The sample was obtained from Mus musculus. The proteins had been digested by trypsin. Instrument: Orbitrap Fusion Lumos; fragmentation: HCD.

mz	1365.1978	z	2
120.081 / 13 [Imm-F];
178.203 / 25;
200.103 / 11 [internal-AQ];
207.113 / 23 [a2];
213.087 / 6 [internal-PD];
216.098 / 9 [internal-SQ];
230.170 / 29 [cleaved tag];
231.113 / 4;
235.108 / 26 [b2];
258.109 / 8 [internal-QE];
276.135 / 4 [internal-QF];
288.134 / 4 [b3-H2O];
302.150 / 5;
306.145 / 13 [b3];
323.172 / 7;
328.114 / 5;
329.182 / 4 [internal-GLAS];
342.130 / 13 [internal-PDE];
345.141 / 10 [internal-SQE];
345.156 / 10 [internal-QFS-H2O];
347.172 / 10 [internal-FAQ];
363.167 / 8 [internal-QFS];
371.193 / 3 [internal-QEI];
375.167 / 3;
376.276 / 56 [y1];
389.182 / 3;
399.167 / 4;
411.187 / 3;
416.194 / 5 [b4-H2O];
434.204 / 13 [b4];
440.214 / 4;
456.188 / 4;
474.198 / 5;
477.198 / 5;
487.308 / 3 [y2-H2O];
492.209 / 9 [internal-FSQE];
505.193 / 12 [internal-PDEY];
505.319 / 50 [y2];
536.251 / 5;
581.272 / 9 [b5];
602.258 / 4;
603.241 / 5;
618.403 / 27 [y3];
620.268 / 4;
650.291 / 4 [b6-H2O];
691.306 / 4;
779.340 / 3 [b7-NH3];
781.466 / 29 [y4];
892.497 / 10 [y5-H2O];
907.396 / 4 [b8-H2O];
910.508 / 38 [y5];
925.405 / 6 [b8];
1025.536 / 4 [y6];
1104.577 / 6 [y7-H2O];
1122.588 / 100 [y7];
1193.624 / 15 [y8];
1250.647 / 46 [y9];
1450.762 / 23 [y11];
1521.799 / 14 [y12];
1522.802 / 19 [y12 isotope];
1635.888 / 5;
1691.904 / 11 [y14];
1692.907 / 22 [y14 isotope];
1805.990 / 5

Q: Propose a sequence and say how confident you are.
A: SFAQFSQEIGLASLGAPDEYIEK[+229.1629]
Estimated confidence: very high, 99%